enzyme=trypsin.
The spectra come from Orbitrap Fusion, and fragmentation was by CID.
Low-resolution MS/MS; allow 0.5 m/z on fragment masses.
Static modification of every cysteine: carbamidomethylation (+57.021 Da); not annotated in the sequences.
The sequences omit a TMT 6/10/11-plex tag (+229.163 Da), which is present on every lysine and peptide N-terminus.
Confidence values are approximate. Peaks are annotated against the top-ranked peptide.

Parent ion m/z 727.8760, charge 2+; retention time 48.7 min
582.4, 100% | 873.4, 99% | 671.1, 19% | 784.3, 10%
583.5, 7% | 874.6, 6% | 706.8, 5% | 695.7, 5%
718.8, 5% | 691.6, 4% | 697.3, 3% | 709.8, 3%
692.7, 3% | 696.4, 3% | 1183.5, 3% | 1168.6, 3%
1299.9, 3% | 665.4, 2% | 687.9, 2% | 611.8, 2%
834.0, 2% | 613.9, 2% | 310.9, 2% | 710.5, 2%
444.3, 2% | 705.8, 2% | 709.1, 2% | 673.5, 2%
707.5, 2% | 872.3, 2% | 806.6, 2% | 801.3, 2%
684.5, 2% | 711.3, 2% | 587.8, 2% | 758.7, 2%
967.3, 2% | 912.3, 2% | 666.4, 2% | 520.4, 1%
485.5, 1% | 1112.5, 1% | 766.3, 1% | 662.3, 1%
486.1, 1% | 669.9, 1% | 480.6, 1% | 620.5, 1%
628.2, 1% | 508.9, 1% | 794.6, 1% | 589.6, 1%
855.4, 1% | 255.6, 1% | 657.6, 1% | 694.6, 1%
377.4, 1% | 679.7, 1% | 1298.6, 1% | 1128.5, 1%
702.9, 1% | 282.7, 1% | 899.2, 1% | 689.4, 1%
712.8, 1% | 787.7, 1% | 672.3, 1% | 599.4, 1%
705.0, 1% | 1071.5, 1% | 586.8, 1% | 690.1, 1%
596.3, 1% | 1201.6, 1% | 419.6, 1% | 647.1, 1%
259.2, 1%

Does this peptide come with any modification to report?
Negative.

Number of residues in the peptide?
It has 13 residues.

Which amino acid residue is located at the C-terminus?
That is arginine (R).

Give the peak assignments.
582.4 y6, 583.5 y6 isotope, 671.1 b5, 672.3 b5 isotope, 697.3 y7, 718.8 p-H2O++, 784.3 y8, 873.4 b7, 1168.6 y12, 1183.5 b11

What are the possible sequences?
GPATDSDPAAAPR (0.99)

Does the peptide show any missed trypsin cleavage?
Missed cleavages: none.